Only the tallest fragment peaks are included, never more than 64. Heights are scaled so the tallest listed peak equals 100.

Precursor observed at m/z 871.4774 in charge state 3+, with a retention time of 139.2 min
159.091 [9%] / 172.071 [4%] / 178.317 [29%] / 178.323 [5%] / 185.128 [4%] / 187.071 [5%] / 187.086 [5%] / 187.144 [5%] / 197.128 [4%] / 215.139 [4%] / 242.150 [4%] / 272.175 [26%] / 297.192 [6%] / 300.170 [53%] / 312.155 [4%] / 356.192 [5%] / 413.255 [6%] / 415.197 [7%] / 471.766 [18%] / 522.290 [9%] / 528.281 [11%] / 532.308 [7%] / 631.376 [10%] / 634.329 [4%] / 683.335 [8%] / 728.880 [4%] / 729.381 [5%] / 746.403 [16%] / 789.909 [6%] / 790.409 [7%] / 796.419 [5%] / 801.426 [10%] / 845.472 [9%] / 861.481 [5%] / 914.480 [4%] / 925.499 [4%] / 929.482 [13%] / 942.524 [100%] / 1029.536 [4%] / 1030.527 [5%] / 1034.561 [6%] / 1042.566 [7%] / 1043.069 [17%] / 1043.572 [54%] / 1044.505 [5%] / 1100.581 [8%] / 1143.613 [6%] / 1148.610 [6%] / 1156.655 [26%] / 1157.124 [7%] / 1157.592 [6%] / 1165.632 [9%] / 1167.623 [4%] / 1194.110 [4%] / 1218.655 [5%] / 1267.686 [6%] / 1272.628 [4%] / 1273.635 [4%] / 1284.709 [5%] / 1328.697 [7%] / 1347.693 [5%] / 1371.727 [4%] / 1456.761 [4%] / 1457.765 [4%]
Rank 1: IWLDPAKLNNYQLTPVDVSNAIK, confident
Mods: none
Elemental formula: C120H190N30O35
Precursor mass error: +3.6 ppm
Share of listed intensity explained: 73%
Bond coverage: 12 of 22
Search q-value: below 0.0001
Fragment matches:
  159.091 imm W
  185.128 internal AI
  187.144 internal LT-CO
  197.128 internal PV
  215.139 internal LT
  242.150 internal QL
  272.175 a2
  297.192 internal PAK
  300.170 b2
  312.155 internal PVD
  413.255 b3
  415.197 internal WLD
  471.766 y9++
  522.290 y10++
  528.281 b4
  532.308 y5
  631.376 y6
  728.880 b12++
  729.381 y7-NH3
  746.403 y7
  845.472 y8
  925.499 y9-NH3
  942.524 y9
  1034.561 b9-NH3
  1043.069 y19++
  1043.572 y10
  1100.581 y20++
  1148.610 b10-NH3
  1156.655 y11
  1157.124 y21++
  1165.632 b10
  1267.686 y12-NH3
  1284.709 y12
  1328.697 b11
  1456.761 b12
  1457.765 b12 isotope

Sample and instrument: Sample conditions: organism: Homo sapiens; method: Orbitrap Fusion Lumos, trypsin digest, EThcD. The enzyme used for digestion was trypsin. The peptide ions were fragmented by HCD.